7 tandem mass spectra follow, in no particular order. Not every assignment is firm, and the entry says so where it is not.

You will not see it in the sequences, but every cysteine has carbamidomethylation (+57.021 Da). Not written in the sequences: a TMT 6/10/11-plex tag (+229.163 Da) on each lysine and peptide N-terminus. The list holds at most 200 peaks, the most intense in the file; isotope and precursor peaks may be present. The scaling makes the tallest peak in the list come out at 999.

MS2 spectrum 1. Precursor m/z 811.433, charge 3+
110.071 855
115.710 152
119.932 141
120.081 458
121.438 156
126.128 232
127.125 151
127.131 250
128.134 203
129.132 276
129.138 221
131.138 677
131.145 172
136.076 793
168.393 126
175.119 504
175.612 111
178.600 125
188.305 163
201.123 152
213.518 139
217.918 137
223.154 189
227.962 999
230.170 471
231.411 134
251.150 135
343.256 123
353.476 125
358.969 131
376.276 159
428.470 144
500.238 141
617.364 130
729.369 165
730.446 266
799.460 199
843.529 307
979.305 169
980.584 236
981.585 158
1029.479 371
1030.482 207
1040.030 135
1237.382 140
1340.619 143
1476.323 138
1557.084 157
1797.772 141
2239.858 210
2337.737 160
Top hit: QQQDANDFYLHLLTLLDR (confidence 0.90)
PTMs: only the fixed ones
Protein match: Ubiquitin carboxyl-terminal hydrolase (Usp5, Q9VZU7)
Neutral mass: 2431.277 Da
Order not fixed by the main ion series: Q1-D4, A5-D7, F8-L10, T14-D17
Fragment matches:
175.119,y1+
617.364,y5+
730.446,y6+
843.529,y7+
980.584,y8+
729.369,b4+
1029.479,b7+
223.154,LH-CO internal
251.150,LH internal
110.071,immonium H
120.081,immonium F
136.076,immonium Y
230.170,cleaved tag
126.128,reporter
127.125,reporter
127.131,reporter
128.134,reporter
129.132,reporter
129.138,reporter
131.138,reporter
131.145,reporter
981.585,y8+ M+1
1030.482,b7+ M+1

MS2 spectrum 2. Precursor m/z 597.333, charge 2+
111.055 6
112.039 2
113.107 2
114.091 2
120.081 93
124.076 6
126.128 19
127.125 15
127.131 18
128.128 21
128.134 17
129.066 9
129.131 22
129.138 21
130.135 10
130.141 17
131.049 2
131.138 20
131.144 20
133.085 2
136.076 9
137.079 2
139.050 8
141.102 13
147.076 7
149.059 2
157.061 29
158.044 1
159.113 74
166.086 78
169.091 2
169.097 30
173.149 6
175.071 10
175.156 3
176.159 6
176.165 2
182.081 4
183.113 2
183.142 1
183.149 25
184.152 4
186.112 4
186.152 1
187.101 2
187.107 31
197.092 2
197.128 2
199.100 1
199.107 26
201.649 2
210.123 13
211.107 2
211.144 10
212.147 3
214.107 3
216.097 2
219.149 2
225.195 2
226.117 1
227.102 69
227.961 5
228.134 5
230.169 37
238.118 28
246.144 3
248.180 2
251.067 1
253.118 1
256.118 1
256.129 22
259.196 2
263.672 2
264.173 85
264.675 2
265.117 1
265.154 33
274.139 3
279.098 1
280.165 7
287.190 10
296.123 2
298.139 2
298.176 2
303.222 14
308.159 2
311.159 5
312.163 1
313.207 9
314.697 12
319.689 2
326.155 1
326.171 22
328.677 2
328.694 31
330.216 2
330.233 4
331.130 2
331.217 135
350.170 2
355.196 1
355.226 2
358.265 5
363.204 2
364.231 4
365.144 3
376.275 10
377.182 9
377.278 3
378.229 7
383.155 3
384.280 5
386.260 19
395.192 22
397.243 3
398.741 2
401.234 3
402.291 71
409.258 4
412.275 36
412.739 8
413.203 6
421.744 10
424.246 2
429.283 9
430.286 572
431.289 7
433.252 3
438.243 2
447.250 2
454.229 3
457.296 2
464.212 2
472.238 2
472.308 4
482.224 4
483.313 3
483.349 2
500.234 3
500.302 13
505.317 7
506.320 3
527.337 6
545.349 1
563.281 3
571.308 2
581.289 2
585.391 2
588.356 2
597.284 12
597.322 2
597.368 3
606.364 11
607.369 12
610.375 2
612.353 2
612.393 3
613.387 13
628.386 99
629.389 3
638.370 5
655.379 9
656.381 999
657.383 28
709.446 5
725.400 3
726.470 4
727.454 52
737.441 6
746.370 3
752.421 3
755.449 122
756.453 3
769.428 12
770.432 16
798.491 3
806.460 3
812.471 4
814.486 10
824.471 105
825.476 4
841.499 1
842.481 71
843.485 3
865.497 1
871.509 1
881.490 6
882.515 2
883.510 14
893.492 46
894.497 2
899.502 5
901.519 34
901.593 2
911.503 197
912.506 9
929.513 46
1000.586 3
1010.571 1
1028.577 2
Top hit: unknown
Neutral mass: 1192.651 Da

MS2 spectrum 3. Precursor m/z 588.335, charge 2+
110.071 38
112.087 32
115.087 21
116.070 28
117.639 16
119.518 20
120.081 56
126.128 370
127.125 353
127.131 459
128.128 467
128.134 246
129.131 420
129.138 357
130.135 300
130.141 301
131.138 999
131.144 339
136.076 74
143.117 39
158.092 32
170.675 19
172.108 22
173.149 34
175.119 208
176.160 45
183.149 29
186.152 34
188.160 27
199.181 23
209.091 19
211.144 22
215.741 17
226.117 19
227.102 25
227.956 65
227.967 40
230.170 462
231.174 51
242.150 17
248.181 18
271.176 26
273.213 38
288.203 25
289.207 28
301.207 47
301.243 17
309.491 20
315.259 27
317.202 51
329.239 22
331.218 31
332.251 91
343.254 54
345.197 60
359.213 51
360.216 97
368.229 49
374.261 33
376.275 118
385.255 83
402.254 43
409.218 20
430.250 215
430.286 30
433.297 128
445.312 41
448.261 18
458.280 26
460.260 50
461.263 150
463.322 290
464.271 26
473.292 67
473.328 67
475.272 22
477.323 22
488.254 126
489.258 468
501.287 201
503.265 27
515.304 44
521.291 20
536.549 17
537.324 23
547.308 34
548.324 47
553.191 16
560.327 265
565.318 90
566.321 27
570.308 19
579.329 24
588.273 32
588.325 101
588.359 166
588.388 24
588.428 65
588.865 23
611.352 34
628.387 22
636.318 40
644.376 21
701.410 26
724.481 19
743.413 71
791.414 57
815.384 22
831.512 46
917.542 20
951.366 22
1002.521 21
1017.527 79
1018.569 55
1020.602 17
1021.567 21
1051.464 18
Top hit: SFTPEPLR (confidence 0.80); or something unlisted (confidence 0.20)
Neutral mass: 1174.655 Da
Fragment matches:
175.119,y1+
288.203,y2+
385.255,y3+
611.352,y5+
317.202,b1+
464.271,b2+
565.318,b3+
791.414,b5+
158.092,y1-NH3+
271.176,y2-NH3+
368.229,y3-NH3+
547.308,b3-H2O+
289.207,a1+
537.324,a3+
579.329,prec-H2O++
112.087,immonium R-NH3
120.081,immonium F
230.170,cleaved tag
126.128,reporter
127.125,reporter
127.131,reporter
128.128,reporter
128.134,reporter
129.131,reporter
129.138,reporter
130.135,reporter
130.141,reporter
131.138,reporter
131.144,reporter
231.174,cleaved tag M+1
566.321,b3+ M+1

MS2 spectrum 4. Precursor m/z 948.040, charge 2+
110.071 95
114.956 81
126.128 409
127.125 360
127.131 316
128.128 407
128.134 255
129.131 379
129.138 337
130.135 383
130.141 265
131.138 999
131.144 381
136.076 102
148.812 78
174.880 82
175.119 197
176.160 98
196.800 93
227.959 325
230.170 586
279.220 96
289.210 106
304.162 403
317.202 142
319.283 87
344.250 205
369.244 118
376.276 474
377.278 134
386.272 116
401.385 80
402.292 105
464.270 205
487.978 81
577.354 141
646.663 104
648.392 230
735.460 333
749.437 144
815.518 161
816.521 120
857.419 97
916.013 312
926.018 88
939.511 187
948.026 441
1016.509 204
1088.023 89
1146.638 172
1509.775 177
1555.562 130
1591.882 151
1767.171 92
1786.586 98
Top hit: SFLATPEGQPYVK (confidence 0.85); or something unlisted (confidence 0.15)
PTMs: only the fixed ones
Protein match: Protein germ cell-less (gcl, Q01820)
Neutral mass: 1894.065 Da
Order not fixed by the main ion series: P6-Q9, P10-V12
Fragment matches:
376.276,y1+
735.460,y4+
1146.638,y8+
317.202,b1+
464.270,b2+
577.354,b3+
648.392,b4+
749.437,b5+
289.210,a1+
136.076,immonium Y
230.170,cleaved tag
126.128,reporter
127.125,reporter
127.131,reporter
128.128,reporter
128.134,reporter
129.131,reporter
129.138,reporter
130.135,reporter
130.141,reporter
131.138,reporter
131.144,reporter
377.278,y1+ M+1

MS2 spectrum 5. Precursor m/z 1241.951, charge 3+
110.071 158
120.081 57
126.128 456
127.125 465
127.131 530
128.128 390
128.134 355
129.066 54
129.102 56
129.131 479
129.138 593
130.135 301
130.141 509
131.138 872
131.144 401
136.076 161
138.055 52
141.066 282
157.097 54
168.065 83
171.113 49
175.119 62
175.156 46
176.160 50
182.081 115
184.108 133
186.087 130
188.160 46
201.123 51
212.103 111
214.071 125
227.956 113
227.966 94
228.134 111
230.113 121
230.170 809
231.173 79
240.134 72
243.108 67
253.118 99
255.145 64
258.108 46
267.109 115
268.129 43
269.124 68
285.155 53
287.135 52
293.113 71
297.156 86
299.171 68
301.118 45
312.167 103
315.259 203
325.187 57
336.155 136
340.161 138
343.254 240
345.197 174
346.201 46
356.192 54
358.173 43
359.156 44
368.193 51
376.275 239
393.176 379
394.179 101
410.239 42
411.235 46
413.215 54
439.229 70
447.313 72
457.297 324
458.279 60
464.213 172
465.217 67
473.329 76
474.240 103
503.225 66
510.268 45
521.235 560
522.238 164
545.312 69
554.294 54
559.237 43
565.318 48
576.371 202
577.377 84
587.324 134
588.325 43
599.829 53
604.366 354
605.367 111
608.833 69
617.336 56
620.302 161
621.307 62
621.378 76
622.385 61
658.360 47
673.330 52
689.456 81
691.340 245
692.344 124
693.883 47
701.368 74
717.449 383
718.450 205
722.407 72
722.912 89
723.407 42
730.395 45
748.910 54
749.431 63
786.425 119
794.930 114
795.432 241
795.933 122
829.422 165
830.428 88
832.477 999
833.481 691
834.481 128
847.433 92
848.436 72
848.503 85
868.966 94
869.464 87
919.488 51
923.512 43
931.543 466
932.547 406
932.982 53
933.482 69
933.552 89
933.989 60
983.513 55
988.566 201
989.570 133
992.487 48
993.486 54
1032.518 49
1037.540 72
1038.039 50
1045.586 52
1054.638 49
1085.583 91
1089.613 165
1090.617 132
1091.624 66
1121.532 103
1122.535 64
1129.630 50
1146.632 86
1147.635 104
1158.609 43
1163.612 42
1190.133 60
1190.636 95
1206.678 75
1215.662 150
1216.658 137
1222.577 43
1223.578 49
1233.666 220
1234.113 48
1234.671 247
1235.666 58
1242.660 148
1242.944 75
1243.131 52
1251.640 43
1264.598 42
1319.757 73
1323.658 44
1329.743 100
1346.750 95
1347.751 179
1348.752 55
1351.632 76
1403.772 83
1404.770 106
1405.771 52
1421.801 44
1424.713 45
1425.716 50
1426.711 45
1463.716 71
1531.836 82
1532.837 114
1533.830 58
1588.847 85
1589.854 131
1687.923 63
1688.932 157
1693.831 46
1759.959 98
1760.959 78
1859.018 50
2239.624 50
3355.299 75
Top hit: unassigned
Neutral mass: 3722.831 Da

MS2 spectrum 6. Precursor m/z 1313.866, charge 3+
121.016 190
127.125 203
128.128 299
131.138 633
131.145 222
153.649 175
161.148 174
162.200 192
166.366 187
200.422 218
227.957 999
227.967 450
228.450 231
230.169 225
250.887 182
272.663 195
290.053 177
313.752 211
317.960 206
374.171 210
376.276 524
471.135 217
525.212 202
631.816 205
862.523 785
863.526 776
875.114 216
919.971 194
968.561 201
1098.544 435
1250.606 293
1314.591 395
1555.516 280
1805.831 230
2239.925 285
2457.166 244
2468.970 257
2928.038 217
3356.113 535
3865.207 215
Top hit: unknown
Neutral mass: 3938.576 Da

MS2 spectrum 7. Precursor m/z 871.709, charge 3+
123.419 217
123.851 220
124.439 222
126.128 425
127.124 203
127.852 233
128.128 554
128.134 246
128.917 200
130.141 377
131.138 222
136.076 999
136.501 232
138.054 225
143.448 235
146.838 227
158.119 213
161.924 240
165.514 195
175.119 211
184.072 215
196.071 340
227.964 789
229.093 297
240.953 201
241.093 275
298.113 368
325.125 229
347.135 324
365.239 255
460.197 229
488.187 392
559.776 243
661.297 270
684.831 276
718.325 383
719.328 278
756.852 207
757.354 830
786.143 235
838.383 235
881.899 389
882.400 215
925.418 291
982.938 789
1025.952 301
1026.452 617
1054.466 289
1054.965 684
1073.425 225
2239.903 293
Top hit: no confident match
Neutral mass: 2612.105 Da

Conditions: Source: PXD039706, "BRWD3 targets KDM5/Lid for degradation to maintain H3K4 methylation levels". In terms of species, the sample is from Drosophila melanogaster. Recorded for this sample: material: embryos; time: 18-24 h after egg laying; extract: anti-HA immunoprecipitation; mixed conditions: BRWD3-HA IP and Oregon-R control IP, 3 replicates each. Digested with trypsin. Fragmentation was carried out by HCD, with Orbitrap Fusion as the instrument.